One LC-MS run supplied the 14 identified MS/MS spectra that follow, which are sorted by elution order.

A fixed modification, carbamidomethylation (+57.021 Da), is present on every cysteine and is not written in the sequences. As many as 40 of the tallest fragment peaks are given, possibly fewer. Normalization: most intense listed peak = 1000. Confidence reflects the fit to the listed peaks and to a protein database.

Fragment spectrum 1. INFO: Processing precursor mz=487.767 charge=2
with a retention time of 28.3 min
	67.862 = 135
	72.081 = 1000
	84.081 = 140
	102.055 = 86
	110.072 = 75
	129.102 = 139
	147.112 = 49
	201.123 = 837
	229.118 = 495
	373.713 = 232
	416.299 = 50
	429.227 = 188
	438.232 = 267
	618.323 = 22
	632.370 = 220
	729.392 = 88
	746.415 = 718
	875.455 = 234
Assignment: VENSELRK - secure
Calculated mass: 973.5193 Da
Bond coverage: 5 of 7
Observed mass: 973.519 Da
Annotation:
	67.862 = 135 [none]
	72.081 = 1000 [immonium V]
	84.081 = 140 [immonium K-NH3]
	102.055 = 86 [immonium E]
	110.072 = 75 [none]
	129.102 = 139 [y1-H2O+]
	147.112 = 49 [y1+]
	201.123 = 837 [a2+]
	229.118 = 495 [b2+]
	373.713 = 232 [y6++]
	416.299 = 50 [y3+]
	429.227 = 188 [y7-H2O++]
	438.232 = 267 [y7++]
	618.323 = 22 [none]
	632.370 = 220 [y5+]
	729.392 = 88 [y6-NH3+]
	746.415 = 718 [y6+]
	875.455 = 234 [y7+]

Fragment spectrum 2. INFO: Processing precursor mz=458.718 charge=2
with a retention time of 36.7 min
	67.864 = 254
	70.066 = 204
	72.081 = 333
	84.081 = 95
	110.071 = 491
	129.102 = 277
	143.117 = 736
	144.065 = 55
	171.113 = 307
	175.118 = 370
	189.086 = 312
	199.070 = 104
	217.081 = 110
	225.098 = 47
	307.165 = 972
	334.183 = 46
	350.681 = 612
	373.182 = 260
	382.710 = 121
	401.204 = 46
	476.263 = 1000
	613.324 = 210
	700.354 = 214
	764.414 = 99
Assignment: DTSHGMIR - secure
Calculated mass: 915.4233 Da
Bond coverage: 5 of 7
Observed mass: 915.421 Da
Annotation:
	67.864 = 254 [none]
	70.066 = 204 [none]
	72.081 = 333 [none]
	84.081 = 95 [none]
	110.071 = 491 [immonium H]
	129.102 = 277 [none]
	143.117 = 736 [none]
	144.065 = 55 [none]
	171.113 = 307 [none]
	175.118 = 370 [y1+]
	189.086 = 312 [a2+]
	199.070 = 104 [b2-H2O+]
	217.081 = 110 [b2+]
	225.098 = 47 [int(SH)]
	307.165 = 972 [y5++]
	334.183 = 46 [none]
	350.681 = 612 [y6++]
	373.182 = 260 [none]
	382.710 = 121 [none]
	401.204 = 46 [y7++]
	476.263 = 1000 [y4+]
	613.324 = 210 [y5+]
	700.354 = 214 [y6+]
	764.414 = 99 [none]

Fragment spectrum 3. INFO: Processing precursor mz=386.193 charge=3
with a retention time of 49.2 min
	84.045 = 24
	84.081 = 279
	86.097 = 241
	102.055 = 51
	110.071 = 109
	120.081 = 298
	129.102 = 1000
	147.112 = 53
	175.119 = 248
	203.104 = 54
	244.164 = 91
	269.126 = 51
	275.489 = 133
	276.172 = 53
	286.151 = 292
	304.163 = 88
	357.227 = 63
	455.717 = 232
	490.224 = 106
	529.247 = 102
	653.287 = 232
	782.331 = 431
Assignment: VFKEYGEER - secure
Calculated mass: 1155.5560 Da
Bond coverage: 7 of 8
Observed mass: 1155.557 Da
Annotation:
	84.045 = 24 [immonium E-H2O]
	84.081 = 279 [immonium K-NH3]
	86.097 = 241 [none]
	102.055 = 51 [immonium E]
	110.071 = 109 [none]
	120.081 = 298 [immonium F]
	129.102 = 1000 [none]
	147.112 = 53 [none]
	175.119 = 248 [y1+]
	203.104 = 54 [none]
	244.164 = 91 [none]
	269.126 = 51 [none]
	275.489 = 133 [none]
	276.172 = 53 [int(FK)]
	286.151 = 292 [y2-H2O+]
	304.163 = 88 [y2+]
	357.227 = 63 [b3-H2O+]
	455.717 = 232 [y7++]
	490.224 = 106 [y4+]
	529.247 = 102 [y8++]
	653.287 = 232 [y5+]
	782.331 = 431 [y6+]

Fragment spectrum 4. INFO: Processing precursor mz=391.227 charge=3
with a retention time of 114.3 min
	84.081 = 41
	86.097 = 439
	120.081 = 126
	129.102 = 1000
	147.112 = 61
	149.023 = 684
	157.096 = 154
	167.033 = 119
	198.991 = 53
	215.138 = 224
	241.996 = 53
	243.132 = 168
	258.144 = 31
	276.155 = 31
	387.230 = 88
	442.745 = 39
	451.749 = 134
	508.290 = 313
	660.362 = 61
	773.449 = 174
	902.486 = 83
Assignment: GVLELVREEK - secure
Calculated mass: 1170.6608 Da
Bond coverage: 6 of 9
Observed mass: 1170.659 Da
Annotation:
	84.081 = 41 [immonium K-NH3]
	86.097 = 439 [immonium L/I]
	120.081 = 126 [none]
	129.102 = 1000 [a2+]
	147.112 = 61 [y1+]
	149.023 = 684 [none]
	157.096 = 154 [b2+]
	167.033 = 119 [none]
	198.991 = 53 [none]
	215.138 = 224 [int(LE-CO)]
	241.996 = 53 [none]
	243.132 = 168 [int(LE)]
	258.144 = 31 [y2-H2O+]
	276.155 = 31 [y2+]
	387.230 = 88 [y6++]
	442.745 = 39 [y7-H2O++]
	451.749 = 134 [y7++]
	508.290 = 313 [y8++]
	660.362 = 61 [y5+]
	773.449 = 174 [y6+]
	902.486 = 83 [y7+]

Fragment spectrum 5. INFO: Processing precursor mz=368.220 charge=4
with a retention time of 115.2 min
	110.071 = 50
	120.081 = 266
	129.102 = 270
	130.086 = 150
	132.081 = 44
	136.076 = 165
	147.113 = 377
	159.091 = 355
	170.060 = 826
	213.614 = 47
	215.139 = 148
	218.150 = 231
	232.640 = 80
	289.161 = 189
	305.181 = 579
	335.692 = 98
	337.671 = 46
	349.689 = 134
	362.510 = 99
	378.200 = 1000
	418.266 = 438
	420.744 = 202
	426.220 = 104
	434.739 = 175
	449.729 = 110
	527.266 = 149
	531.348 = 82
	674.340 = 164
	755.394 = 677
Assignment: RLHGAYGLALISAK - secure
Calculated mass: 1468.8514 Da
Bond coverage: 9 of 13
Observed mass: 1468.851 Da
Annotation:
	110.071 = 50 [immonium H]
	120.081 = 266 [none]
	129.102 = 270 [y1-H2O+]
	130.086 = 150 [y1-NH3+]
	132.081 = 44 [none]
	136.076 = 165 [immonium Y]
	147.113 = 377 [y1+]
	159.091 = 355 [none]
	170.060 = 826 [none]
	213.614 = 47 [none]
	215.139 = 148 [none]
	218.150 = 231 [y2+]
	232.640 = 80 [b4++]
	289.161 = 189 [none]
	305.181 = 579 [y3+]
	335.692 = 98 [none]
	337.671 = 46 [none]
	349.689 = 134 [b6++]
	362.510 = 99 [none]
	378.200 = 1000 [b7++]
	418.266 = 438 [y4+]
	420.744 = 202 [none]
	426.220 = 104 [none]
	434.739 = 175 [b8++]
	449.729 = 110 [none]
	527.266 = 149 [none]
	531.348 = 82 [y5+]
	674.340 = 164 [none]
	755.394 = 677 [b7+]
Likely interfering peptide: WEIFTHGGR, 3+, precursor 368.19. Ions: y3+ 289.16, y4+ 426.22, y5+ 527.27, y6+ 674.34

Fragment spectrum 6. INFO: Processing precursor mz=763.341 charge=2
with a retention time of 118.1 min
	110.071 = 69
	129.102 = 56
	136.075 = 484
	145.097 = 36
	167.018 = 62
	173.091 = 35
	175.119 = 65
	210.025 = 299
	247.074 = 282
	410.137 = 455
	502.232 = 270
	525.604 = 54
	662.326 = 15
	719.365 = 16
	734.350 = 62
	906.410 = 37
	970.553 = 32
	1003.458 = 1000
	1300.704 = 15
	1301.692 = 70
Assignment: MDYLPGDTQMAQR - secure
Calculated mass: 1524.6701 Da
Bond coverage: 6 of 12
Observed mass: 1524.667 Da
Annotation:
	110.071 = 69 [none]
	129.102 = 56 [none]
	136.075 = 484 [immonium Y]
	145.097 = 36 [none]
	167.018 = 62 [none]
	173.091 = 35 [none]
	175.119 = 65 [y1+]
	210.025 = 299 [none]
	247.074 = 282 [b2+]
	410.137 = 455 [b3+]
	502.232 = 270 [y9++]
	525.604 = 54 [none]
	662.326 = 15 [none]
	719.365 = 16 [none]
	734.350 = 62 [y6+]
	906.410 = 37 [y8+]
	970.553 = 32 [none]
	1003.458 = 1000 [y9+]
	1300.704 = 15 [none]
	1301.692 = 70 [none]

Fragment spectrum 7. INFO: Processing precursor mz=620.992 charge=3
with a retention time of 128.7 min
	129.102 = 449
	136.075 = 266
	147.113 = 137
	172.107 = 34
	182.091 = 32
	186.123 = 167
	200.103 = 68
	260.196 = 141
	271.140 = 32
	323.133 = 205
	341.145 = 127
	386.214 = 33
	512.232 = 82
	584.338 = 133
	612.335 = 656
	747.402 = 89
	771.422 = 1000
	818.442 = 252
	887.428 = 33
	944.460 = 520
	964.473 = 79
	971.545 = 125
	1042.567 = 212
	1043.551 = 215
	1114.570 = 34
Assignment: GKVDALYAVGSNMTHAVK - probable
Calculated mass: 1859.9564 Da
Bond coverage: 7 of 17
Observed mass: 1859.954 Da
Annotation:
	129.102 = 449 [y1-H2O+]
	136.075 = 266 [immonium Y]
	147.113 = 137 [y1+]
	172.107 = 34 [none]
	182.091 = 32 [none]
	186.123 = 167 [b2+]
	200.103 = 68 [none]
	260.196 = 141 [none]
	271.140 = 32 [none]
	323.133 = 205 [none]
	341.145 = 127 [none]
	386.214 = 33 [none]
	512.232 = 82 [none]
	584.338 = 133 [b6+]
	612.335 = 656 [none]
	747.402 = 89 [b7+]
	771.422 = 1000 [none]
	818.442 = 252 [b8+]
	887.428 = 33 [y8+]
	944.460 = 520 [y9+]
	964.473 = 79 [none]
	971.545 = 125 [none]
	1042.567 = 212 [none]
	1043.551 = 215 [b11-H2O+]
	1114.570 = 34 [y11+]

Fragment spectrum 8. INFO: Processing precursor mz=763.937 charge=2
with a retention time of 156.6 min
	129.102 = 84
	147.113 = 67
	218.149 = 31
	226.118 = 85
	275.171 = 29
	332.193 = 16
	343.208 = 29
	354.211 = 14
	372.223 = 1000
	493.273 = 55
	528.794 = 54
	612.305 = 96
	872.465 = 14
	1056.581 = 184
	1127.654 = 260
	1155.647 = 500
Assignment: SVRPGDLFLAVPGAK - secure
Calculated mass: 1525.8617 Da
Bond coverage: 9 of 14
Observed mass: 1525.859 Da
Annotation:
	129.102 = 84 [y1-H2O+]
	147.113 = 67 [y1+]
	218.149 = 31 [y2+]
	226.118 = 85 [int(PGA)]
	275.171 = 29 [y3+]
	332.193 = 16 [none]
	343.208 = 29 [b3+]
	354.211 = 14 [y4-H2O+]
	372.223 = 1000 [y4+]
	493.273 = 55 [b9++]
	528.794 = 54 [b10++]
	612.305 = 96 [b6+]
	872.465 = 14 [b8+]
	1056.581 = 184 [b10+]
	1127.654 = 260 [a11+]
	1155.647 = 500 [b11+]

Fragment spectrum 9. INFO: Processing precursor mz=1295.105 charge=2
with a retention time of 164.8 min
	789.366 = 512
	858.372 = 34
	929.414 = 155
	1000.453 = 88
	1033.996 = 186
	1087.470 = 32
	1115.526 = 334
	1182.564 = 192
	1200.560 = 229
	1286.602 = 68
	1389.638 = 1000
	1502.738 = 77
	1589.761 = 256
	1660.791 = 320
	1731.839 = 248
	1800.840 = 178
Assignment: IMDYPTHAASLPVCMIPNCAATR - probable
Calculated mass: 2588.2008 Da
Bond coverage: 8 of 22
Observed mass: 2588.195 Da
Annotation:
	789.366 = 512 [y7+]
	858.372 = 34 [b7+]
	929.414 = 155 [b8+]
	1000.453 = 88 [b9+]
	1033.996 = 186 [y19++]
	1087.470 = 32 [b10+]
	1115.526 = 334 [y20++]
	1182.564 = 192 [b11-H2O+]
	1200.560 = 229 [b11+]
	1286.602 = 68 [precursor-NH3++]
	1389.638 = 1000 [y12+]
	1502.738 = 77 [y13+]
	1589.761 = 256 [y14+]
	1660.791 = 320 [y15+]
	1731.839 = 248 [y16+]
	1800.840 = 178 [b16+]

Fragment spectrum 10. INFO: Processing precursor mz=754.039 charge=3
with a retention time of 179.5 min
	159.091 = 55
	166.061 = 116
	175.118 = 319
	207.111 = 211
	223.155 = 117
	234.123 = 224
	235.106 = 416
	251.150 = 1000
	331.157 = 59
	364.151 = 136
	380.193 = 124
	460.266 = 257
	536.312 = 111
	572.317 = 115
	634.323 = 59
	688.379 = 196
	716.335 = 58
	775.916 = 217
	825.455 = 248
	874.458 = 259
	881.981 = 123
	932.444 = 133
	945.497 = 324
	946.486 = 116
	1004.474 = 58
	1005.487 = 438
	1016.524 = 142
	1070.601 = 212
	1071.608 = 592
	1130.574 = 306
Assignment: LHEQVWAEHNAAWIDVWR - secure
Calculated mass: 2259.0974 Da
Bond coverage: 10 of 17
Observed mass: 2259.095 Da
Annotation:
	159.091 = 55 [immonium W]
	166.061 = 116 [none]
	175.118 = 319 [y1+]
	207.111 = 211 [none]
	223.155 = 117 [a2+]
	234.123 = 224 [none]
	235.106 = 416 [none]
	251.150 = 1000 [b2+]
	331.157 = 59 [none]
	364.151 = 136 [none]
	380.193 = 124 [b3+]
	460.266 = 257 [y3+]
	536.312 = 111 [none]
	572.317 = 115 [none]
	634.323 = 59 [y10++]
	688.379 = 196 [y5+]
	716.335 = 58 [none]
	775.916 = 217 [none]
	825.455 = 248 [none]
	874.458 = 259 [y6+]
	881.981 = 123 [none]
	932.444 = 133 [y15-NH3++]
	945.497 = 324 [y7+]
	946.486 = 116 [none]
	1004.474 = 58 [none]
	1005.487 = 438 [y16++]
	1016.524 = 142 [y8+]
	1070.601 = 212 [none]
	1071.608 = 592 [none]
	1130.574 = 306 [y9+]

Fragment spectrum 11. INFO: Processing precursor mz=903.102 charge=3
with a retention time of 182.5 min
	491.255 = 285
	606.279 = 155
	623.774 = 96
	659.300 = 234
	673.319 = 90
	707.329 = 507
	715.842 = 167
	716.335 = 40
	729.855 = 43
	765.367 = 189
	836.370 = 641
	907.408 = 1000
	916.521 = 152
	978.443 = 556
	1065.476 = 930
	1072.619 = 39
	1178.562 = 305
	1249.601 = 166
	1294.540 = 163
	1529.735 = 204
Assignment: VLQGQGDTHFDFLALSAAETDQSTR - probable
Calculated mass: 2706.2885 Da
Bond coverage: 9 of 24
Observed mass: 2706.284 Da
Annotation:
	491.255 = 285 [y4+]
	606.279 = 155 [y5+]
	623.774 = 96 [none]
	659.300 = 234 [none]
	673.319 = 90 [none]
	707.329 = 507 [y6+]
	715.842 = 167 [none]
	716.335 = 40 [none]
	729.855 = 43 [b13++]
	765.367 = 189 [b14++]
	836.370 = 641 [y7+]
	907.408 = 1000 [y8+]
	916.521 = 152 [none]
	978.443 = 556 [y9+]
	1065.476 = 930 [y10+]
	1072.619 = 39 [none]
	1178.562 = 305 [y11+]
	1249.601 = 166 [y12+]
	1294.540 = 163 [none]
	1529.735 = 204 [b14+]

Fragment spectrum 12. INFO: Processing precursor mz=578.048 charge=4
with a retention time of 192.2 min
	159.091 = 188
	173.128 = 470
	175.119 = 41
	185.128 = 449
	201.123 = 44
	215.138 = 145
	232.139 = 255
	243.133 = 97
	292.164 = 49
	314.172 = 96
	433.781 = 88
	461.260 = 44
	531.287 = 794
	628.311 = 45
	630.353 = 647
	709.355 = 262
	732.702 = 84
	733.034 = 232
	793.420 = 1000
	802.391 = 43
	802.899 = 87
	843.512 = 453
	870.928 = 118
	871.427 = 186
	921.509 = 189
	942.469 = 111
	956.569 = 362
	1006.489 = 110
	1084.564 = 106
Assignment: IAIEAAHADFWYKYVGLEGR - secure
Calculated mass: 2308.1641 Da
Bond coverage: 14 of 19
Observed mass: 2308.163 Da
Annotation:
	159.091 = 188 [immonium W]
	173.128 = 470 [none]
	175.119 = 41 [y1+]
	185.128 = 449 [b2+]
	201.123 = 44 [none]
	215.138 = 145 [int(IE-CO)]
	232.139 = 255 [y2+]
	243.133 = 97 [int(IE)]
	292.164 = 49 [int(YK)]
	314.172 = 96 [int(AIE)]
	433.781 = 88 [none]
	461.260 = 44 [y8++]
	531.287 = 794 [y5+]
	628.311 = 45 [y16+++]
	630.353 = 647 [y6+]
	709.355 = 262 [y11++]
	732.702 = 84 [y19+++]
	733.034 = 232 [none]
	793.420 = 1000 [y7+]
	802.391 = 43 [y13++]
	802.899 = 87 [none]
	843.512 = 453 [none]
	870.928 = 118 [y14++]
	871.427 = 186 [y14++ iso1]
	921.509 = 189 [y8+]
	942.469 = 111 [none]
	956.569 = 362 [none]
	1006.489 = 110 [y17++]
	1084.564 = 106 [y9+]

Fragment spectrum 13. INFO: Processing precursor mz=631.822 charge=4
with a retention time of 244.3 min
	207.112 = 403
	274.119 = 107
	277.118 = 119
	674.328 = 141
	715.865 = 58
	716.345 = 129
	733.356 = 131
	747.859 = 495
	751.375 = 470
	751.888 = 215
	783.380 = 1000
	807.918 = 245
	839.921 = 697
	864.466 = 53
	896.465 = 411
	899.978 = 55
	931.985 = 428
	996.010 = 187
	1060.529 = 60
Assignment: IGSFEQALIAFFNRDHAELM(ox)AK - probable
Calculated mass: 2523.2580 Da
Bond coverage: 8 of 21
Observed mass: 2523.259 Da
Annotation:
	207.112 = 403 [none]
	274.119 = 107 [none]
	277.118 = 119 [int(FE)]
	674.328 = 141 [y11++]
	715.865 = 58 [y12-CH4SO++]
	716.345 = 129 [none]
	733.356 = 131 [b7+]
	747.859 = 495 [y12++]
	751.375 = 470 [none]
	751.888 = 215 [none]
	783.380 = 1000 [y13++]
	807.918 = 245 [y14-CH4SO++]
	839.921 = 697 [y14++]
	864.466 = 53 [y15-CH4SO++]
	896.465 = 411 [y15++]
	899.978 = 55 [y16-CH4SO++]
	931.985 = 428 [y16++]
	996.010 = 187 [y17++]
	1060.529 = 60 [y18++]

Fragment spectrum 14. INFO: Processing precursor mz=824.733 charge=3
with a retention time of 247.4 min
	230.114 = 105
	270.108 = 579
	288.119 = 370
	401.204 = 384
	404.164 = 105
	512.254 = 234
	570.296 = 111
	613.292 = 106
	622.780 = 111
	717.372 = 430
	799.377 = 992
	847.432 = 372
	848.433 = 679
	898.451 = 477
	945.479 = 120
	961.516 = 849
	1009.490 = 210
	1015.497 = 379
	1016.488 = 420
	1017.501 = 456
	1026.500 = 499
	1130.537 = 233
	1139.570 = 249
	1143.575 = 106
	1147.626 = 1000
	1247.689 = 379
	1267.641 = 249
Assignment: DDNGKTPFTGATGALQVWTSFMK - probable
Calculated mass: 2471.1791 Da
Bond coverage: 7 of 22
Observed mass: 2471.177 Da
Annotation:
	230.114 = 105 [int(TGA)]
	270.108 = 579 [none]
	288.119 = 370 [none]
	401.204 = 384 [none]
	404.164 = 105 [none]
	512.254 = 234 [y4+]
	570.296 = 111 [y9++]
	613.292 = 106 [y5+]
	622.780 = 111 [b13-H2O++]
	717.372 = 430 [none]
	799.377 = 992 [y6+]
	847.432 = 372 [none]
	848.433 = 679 [none]
	898.451 = 477 [y7+]
	945.479 = 120 [none]
	961.516 = 849 [none]
	1009.490 = 210 [y8-NH3+]
	1015.497 = 379 [b20-H2O++]
	1016.488 = 420 [none]
	1017.501 = 456 [none]
	1026.500 = 499 [y8+]
	1130.537 = 233 [none]
	1139.570 = 249 [y9+]
	1143.575 = 106 [none]
	1147.626 = 1000 [none]
	1247.689 = 379 [none]
	1267.641 = 249 [y11+]

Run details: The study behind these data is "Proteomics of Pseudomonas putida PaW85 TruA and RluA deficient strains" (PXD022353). The sample comes from Pseudomonas putida KT2440. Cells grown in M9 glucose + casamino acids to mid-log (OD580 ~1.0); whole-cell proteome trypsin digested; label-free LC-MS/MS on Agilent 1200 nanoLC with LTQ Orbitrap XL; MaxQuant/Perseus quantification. The sample was digested using trypsin. MS used: LTQ Orbitrap XL.